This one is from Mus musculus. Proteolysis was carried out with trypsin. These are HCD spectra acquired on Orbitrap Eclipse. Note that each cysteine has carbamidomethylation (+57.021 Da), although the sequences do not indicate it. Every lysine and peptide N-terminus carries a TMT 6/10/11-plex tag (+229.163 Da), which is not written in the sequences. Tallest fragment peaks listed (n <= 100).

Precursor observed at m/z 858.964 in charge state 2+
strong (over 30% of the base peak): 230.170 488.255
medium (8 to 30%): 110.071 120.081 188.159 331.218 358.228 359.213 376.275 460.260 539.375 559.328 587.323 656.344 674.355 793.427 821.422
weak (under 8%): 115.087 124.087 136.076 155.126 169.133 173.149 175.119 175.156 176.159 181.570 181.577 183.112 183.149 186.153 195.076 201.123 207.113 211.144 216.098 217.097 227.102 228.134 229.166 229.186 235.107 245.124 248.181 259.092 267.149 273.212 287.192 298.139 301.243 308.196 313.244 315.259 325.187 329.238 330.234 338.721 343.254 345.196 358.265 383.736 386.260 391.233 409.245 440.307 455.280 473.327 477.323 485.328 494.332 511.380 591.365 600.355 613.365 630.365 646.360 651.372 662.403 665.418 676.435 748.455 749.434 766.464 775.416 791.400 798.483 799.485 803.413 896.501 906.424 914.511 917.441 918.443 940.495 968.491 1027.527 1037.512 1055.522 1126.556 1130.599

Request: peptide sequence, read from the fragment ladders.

Neutral precursor mass: 1715.913 Da, from m/z 858.964 at charge 2+.

With water plus a proton (19.018) as the starting point, the y ladder from the C-terminus reads:
y1 376.275: +357.257 = K(+229.16)
y2 477.323: +101.048 = T
y3 591.365: +114.042 = N
y4 662.403: +71.038 = A
y5 749.434: +87.031 = S
y6 896.501: +147.067 = F
y8 1130.599: +234.098 = tentatively A + Y, or F + S, or H + P, order unknown
From the last y ion to the whole peptide (MH+): 586.32 = a gap, not read here

For the b series, read from the N-terminus and start from a proton (1.007):
b1 359.213: +358.206 = E with the terminal +229.16
b2 488.255: +129.042 = E
b3 587.323: +99.068 = V
b4 674.355: +87.032 = S
b5 821.422: +147.067 = F
b6 968.491: +147.069 = F
b7 1055.522: +87.031 = S
b8 1126.556: +71.034 = A
Step from the last b ion to MH+ less water: 572.35 = a gap, not read here

The spectrum matches EEVSFFSANTK, whose calculated mass is 1715.914 Da.

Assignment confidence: high
Peak annotations:
376.275 y1
477.323 y2
591.365 y3
662.403 y4
749.434 y5
896.501 y6
1130.599 y8
359.213 b1
488.255 b2
587.323 b3
674.355 b4
821.422 b5
968.491 b6
1055.522 b7
1126.556 b8
358.265 y1-H2O
656.344 b4-H2O
803.413 b5-H2O
1037.512 b7-H2O
331.218 a1
460.260 a2
559.328 a3
646.360 a4
793.427 a5
940.495 a6
1027.527 a7
207.113 internal SF-CO
216.098 internal NT
217.097 internal SF-H2O
235.107 internal SF
120.081 imm(F)
230.170 cleaved tag